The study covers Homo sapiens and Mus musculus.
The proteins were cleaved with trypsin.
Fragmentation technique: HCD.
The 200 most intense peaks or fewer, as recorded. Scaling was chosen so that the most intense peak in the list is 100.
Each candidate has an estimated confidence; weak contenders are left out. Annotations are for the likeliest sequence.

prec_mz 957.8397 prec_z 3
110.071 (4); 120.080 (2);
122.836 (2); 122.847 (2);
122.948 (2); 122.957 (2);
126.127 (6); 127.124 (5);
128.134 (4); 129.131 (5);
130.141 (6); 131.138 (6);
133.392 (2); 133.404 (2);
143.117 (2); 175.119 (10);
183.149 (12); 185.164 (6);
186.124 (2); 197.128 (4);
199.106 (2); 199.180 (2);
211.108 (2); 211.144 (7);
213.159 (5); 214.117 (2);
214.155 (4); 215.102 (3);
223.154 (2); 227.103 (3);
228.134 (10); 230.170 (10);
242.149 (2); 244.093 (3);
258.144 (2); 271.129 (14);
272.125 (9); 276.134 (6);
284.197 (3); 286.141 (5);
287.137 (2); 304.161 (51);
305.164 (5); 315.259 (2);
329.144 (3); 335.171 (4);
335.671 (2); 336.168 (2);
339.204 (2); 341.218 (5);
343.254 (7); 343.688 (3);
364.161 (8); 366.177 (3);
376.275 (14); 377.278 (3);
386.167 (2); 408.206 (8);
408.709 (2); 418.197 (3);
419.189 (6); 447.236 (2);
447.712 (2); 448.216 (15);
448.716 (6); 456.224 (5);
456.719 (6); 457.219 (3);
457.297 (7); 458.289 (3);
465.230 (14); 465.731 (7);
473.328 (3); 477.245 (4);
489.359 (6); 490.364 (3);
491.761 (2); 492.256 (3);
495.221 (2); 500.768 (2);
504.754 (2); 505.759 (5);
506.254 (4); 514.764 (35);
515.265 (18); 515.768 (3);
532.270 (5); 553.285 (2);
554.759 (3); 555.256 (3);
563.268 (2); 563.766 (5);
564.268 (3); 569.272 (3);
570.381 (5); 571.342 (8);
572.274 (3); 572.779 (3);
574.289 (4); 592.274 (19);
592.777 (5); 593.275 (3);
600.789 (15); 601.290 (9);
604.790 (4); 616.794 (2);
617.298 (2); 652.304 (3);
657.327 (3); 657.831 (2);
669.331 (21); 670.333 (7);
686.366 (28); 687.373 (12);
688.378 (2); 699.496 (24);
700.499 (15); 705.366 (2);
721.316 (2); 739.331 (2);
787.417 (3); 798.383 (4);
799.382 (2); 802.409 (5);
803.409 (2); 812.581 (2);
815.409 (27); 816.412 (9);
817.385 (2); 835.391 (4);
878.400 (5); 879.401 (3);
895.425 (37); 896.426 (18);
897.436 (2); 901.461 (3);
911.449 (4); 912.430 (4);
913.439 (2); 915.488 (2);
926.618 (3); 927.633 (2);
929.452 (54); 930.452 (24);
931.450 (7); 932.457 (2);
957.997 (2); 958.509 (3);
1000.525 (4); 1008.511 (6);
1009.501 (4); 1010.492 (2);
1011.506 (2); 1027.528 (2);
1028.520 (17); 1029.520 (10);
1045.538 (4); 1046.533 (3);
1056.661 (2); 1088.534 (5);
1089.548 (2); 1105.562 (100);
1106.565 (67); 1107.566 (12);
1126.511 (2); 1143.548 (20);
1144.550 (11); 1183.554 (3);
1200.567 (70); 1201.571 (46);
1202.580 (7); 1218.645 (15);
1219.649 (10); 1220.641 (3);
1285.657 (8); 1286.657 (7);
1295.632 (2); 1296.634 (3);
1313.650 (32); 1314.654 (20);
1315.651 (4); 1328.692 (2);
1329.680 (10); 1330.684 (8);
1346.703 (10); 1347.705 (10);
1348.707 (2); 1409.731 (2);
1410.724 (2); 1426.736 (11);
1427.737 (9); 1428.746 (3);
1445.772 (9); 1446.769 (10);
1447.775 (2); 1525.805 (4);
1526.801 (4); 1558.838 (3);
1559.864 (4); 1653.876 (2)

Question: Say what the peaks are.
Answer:
ion	m/z
y1+ +R	175.119
y2+ +E	304.161
y3+ +D	419.189
y4+ +I	532.270
y5+ +H	669.331
y5++	335.171
y7+ +PE	895.425
y7++	448.216
y8+ +L	1008.511
y8++	504.754
y9+ +P	1105.562
y9++	553.285
y10+ +L	1218.645
y11+ +Q	1346.703
y12+ +V	1445.772
b1+ +(+229.16)-L	343.254
b2+ +N	457.297
b3+ +N	571.342
b4+ +D	686.366
b5+ +E	815.409
b6+ +N	929.452
b7+ +V	1028.520
b8+ +D	1143.548
b9+ +G	1200.567
b10+ +L	1313.650
b11+ +L	1426.736
b12+ +V	1525.805
b13+ +Q	1653.876
y2-NH3+	287.137
y5-NH3+	652.304
y7-NH3+	878.400
y9-NH3+	1088.534
y11-H2O+	1328.692
y11-NH3+	1329.680
b6-H2O+	911.449
b6-NH3+	912.430
b8-NH3+	1126.511
b10-H2O+	1295.632
b10-NH3+	1296.634
a1+	315.259
a5+	787.417
a6+	901.461
a7+	1000.525
a10+	1285.657
internal LP-CO	183.149
internal LV-CO	185.164
internal NV-CO	186.124
internal PE-CO	199.106
internal LP	211.144
internal LV	213.159
internal NV	214.117
internal QL-CO	214.155
internal VD	215.102
internal PE	227.103
internal VQ	228.134
internal QL	242.149
internal EN	244.093
internal VDG	272.125
internal GLL	284.197
internal DGL	286.141
internal NVD	329.144
internal QLP	339.204
internal LVQ	341.218
internal PEH	364.161
internal HID	366.177
internal NVDG	386.167
internal LPEH	477.245
internal EHID	495.221
internal PEHID	592.274
internal PEHIDE	721.316
imm(H)	110.071
intact tag	230.170
tag reporter	126.127
tag reporter	127.124
tag reporter	128.134
tag reporter	129.131
tag reporter	130.141
tag reporter	131.138
y2+ M+1	305.164
y5++ M+1	335.671
y7++ M+1	448.716
internal PEHID M+1	593.275
y5+ M+1	670.333
b4+ M+1	687.373
b4+ M+2	688.378
b5+ M+1	816.412
y7-NH3+ M+1	879.401
y7+ M+1	896.426
y7+ M+2	897.436
b6-NH3+ M+1	913.439
b6+ M+1	930.452
b6+ M+2	931.450
b6+ M+3	932.457
b7+ M+1	1029.520
y9+ M+1	1106.565
y9+ M+2	1107.566
b8+ M+1	1144.550
b9+ M+1	1201.571
b9+ M+2	1202.580
y10+ M+1	1219.649
a10+ M+1	1286.657
b10+ M+1	1314.654
b10+ M+2	1315.651
y11-NH3+ M+1	1330.684
y11+ M+1	1347.705
y11+ M+2	1348.707
b11+ M+1	1427.737
b11+ M+2	1428.746
y12+ M+1	1446.769
y12+ M+2	1447.775
b12+ M+1	1526.801

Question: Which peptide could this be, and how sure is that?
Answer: (+229.16)-LNNDENVDGLLVQLPLPEHIDER
Conf.: very high

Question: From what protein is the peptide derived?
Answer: Bifunctional methylenetetrahydrofolate dehydrogenase/cyclohydrolase, mitochondrial (Mthfd2, P18155, Mus musculus), residues 120 to 142.

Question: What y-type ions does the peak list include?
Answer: y1, y2, y3, y4, y5, y7, y8, y9, y10, y11 and y12.

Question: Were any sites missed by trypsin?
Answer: Missed sites: 0.